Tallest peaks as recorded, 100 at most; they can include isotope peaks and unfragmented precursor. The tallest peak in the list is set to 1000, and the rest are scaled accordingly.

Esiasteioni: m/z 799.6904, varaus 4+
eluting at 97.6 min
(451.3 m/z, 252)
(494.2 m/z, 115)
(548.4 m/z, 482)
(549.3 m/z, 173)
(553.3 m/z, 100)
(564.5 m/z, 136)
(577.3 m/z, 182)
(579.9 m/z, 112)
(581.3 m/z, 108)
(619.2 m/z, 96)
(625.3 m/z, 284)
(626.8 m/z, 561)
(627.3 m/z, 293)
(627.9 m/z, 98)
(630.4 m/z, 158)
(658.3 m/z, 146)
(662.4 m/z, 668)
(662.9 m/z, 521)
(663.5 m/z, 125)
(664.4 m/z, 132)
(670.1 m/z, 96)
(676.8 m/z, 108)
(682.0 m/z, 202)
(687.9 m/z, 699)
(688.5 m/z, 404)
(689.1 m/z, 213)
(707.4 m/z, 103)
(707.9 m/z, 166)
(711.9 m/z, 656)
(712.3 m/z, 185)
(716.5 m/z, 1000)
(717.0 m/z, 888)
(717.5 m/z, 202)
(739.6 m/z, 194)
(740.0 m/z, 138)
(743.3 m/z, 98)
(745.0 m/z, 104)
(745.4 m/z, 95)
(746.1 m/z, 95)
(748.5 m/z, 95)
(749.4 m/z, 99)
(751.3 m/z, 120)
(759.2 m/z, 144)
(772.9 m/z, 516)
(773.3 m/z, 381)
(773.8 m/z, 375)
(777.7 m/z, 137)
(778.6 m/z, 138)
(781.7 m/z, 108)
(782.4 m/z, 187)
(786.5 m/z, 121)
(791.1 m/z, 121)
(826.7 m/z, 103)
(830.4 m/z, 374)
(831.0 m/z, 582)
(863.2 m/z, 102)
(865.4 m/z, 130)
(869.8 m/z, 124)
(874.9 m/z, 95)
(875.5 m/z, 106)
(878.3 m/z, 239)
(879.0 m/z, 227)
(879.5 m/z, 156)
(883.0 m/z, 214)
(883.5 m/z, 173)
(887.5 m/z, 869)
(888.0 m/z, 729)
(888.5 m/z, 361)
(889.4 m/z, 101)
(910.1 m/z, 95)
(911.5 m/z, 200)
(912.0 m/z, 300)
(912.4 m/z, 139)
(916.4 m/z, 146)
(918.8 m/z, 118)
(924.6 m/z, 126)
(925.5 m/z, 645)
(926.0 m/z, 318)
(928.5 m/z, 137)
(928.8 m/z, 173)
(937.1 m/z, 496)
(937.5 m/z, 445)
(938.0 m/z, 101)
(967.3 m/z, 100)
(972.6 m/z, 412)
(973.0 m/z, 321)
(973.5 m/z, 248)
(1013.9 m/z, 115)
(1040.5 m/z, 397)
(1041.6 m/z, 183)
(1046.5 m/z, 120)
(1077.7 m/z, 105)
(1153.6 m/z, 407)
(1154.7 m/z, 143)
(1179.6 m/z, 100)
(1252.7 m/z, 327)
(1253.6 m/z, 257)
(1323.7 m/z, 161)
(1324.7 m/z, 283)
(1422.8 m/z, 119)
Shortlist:
- ALLEQGADIEIVAVNDLGDTATTAHLLK[TMTpro], probability 0.99
Theoretical neutral mass: 3194.7359 Da | Intensity explained: 30% | Residues the ladder does not order: A1-E10, D19-L26
Fragment assignments:
mz,ion
451.3,y_1
564.5,y_2
687.9,y_10++
716.5,y_11++
830.4,y_13++
887.5,y_14++
937.1,y_15++
972.6,y_16++
1040.5,b_10
1153.6,b_11
1252.7,b_12
1323.7,b_13
1422.8,b_14
711.9,b_14++
826.7,b_16++
883.0,b_17++
912.0,b_18++
1041.6,b_10 isotope
1154.7,b_11 isotope
1253.6,b_12 isotope

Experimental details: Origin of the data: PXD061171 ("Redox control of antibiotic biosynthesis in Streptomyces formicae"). This one is from Streptomyces formicae. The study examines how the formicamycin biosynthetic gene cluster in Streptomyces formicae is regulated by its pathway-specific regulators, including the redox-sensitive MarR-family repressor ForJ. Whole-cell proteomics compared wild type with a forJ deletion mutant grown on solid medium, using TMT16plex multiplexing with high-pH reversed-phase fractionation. Conditions of this sample: material: whole-cell biomass; medium: SFM agar; time: 5 days growth. Digested with trypsin. The fragmentation method was CID, and the measurements were made on Orbitrap Eclipse. MS2 resolution: low (0.5 m/z tolerance).